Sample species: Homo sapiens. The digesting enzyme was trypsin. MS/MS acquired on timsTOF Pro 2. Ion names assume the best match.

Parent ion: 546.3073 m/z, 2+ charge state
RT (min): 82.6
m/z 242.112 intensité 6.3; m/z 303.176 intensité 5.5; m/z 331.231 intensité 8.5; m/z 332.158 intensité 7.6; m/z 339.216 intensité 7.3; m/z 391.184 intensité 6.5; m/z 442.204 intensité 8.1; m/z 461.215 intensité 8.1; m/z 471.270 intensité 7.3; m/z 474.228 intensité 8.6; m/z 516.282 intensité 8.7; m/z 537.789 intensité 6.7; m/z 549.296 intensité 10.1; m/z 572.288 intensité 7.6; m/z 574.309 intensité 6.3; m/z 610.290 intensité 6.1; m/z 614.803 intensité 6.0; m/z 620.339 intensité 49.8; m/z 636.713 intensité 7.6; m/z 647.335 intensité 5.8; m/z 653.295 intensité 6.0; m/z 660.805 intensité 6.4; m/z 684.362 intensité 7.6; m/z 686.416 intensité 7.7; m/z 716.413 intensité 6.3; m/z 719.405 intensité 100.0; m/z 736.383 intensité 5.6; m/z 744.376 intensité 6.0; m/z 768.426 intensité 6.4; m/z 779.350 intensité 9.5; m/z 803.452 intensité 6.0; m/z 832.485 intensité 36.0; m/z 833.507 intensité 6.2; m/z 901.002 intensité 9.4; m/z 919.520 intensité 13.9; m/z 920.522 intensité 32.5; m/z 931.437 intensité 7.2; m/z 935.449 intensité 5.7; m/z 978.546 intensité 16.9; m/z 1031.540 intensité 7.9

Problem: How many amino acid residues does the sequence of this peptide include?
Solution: Number of residues: 10.

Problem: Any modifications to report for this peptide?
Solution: Yes. Reportable: dioxidation on W7.

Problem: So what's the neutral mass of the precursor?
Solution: M = (m/z − 1.00728) × 2 = 1090.600 Da.

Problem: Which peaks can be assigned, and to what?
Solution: y(3) +LAK = 331.231 | y(4) +W[Dioxidation] = 549.296 | y(5) +A = 620.339 | y(6) +V = 719.405 | y(7) +I = 832.485 | y(8) +S = 919.520 | b(3)-H2O = 242.112 | parent-NH3²⁺ = 537.789 | internal W[Dioxidation]L = 332.158 | internal AW[Dioxidation]LA = 474.228

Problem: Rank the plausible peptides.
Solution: ATSIVAW[Dioxidation]LAK
Assignment confidence: 90%

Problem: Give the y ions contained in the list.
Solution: y3, y4, y5, y6, y7 and y8.